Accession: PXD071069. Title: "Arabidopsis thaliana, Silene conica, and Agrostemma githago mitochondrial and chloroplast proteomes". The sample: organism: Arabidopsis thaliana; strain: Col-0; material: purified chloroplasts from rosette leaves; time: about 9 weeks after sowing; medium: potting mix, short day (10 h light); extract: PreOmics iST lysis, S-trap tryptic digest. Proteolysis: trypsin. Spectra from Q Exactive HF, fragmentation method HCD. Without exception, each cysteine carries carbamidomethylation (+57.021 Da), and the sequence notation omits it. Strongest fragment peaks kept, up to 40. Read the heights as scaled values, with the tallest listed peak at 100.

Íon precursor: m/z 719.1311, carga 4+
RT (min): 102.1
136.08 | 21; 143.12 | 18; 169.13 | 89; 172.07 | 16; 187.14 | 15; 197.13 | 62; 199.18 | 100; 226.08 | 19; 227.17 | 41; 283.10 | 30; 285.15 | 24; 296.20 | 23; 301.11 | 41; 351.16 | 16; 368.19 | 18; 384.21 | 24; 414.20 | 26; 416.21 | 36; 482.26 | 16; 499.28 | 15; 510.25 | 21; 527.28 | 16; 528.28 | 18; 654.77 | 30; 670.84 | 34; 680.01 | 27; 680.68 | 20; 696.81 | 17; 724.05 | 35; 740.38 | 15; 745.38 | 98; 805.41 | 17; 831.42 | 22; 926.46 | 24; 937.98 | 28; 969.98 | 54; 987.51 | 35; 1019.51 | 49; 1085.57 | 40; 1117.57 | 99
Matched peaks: [(528.28, "y4"), (831.42, "y6 +M[+15.9949]R"), (416.21, "y6++"), (805.41, "y13++"), (926.46, "y15++ +NQ"), (969.98, "y16++ +S"), (1019.51, "y17++ +V"), (680.01, "y17+++"), (1117.57, "y19++ +PV"), (745.38, "y19+++"), (227.17, "b2 +IL"), (527.28, "b5 +ENG"), (384.21, "y6-CH4SO++"), (937.98, "y16-CH4SO++"), (987.51, "y17-CH4SO++"), (1085.57, "y19-CH4SO++"), (510.25, "b5-NH3"), (199.18, "a2"), (499.28, "a5"), (169.13, "int PV-CO"), (172.07, "int NG"), (197.13, "int PV"), (283.10, "int ENG-H2O"), (285.15, "int NGI"), (296.20, "int PVV"), (301.11, "int ENG"), (414.20, "int LENG")]
Call: ILENGIPVVSNQVQHSIVDM[+15.9949]RPQQR (highly likely)
Modified residues: oxidation on M20
Measured neutral mass: 2872.495 Da